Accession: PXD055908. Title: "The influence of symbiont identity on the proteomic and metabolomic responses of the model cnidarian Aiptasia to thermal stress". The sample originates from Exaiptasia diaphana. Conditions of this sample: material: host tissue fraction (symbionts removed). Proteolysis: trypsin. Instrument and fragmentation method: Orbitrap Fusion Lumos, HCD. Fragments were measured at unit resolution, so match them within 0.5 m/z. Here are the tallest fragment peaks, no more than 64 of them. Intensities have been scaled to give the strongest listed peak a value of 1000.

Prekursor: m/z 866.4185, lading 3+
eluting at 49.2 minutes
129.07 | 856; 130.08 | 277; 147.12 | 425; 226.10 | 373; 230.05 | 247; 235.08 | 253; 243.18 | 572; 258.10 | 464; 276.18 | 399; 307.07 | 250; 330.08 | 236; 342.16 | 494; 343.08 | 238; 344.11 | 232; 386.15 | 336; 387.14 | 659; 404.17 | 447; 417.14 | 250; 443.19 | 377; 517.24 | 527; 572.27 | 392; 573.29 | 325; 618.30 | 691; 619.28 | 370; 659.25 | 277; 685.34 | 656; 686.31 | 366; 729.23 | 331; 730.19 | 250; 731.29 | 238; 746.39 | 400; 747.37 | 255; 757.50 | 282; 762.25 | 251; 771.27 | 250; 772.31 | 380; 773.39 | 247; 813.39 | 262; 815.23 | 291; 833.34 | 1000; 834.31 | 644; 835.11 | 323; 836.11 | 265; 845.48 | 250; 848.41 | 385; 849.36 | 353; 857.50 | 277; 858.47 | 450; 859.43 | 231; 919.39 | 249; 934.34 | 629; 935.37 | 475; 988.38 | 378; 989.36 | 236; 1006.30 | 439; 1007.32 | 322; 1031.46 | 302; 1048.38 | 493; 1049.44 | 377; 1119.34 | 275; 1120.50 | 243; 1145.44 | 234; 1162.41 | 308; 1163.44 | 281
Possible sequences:
1. NKVTELSM[+15.9949]SLNDSNNTSQTLQEK (confident)
PTMs: oxidation on M8 | Formula: C104H177N31O44S | Calculated monoisotopic mass: 2596.2286 Da | Precursor error: +1.9 ppm | Observed mass: 2596.234 Da
Matched peaks:
833.34: y7
129.07: y1-18
618.30: y5
387.14: b7^2 or y3-17
685.34: b6
834.31: y7+i
934.34: y8
243.18: b2
517.24: y4
342.16: b3
1048.38: y9
935.37: y8+i
404.17: y3
1006.30: b9
147.12: y1
746.39: y6
276.18: y2
572.27: b5
772.31: b7
1049.44: y9+i
443.19: b4
226.10: b2-17
619.28: y5+i
686.31: b6+i
1007.32: b9+i
1162.41: y10
1163.44: y10+i
417.14: y7^2
919.39: b8
773.39: b7+i
1145.44: y10-17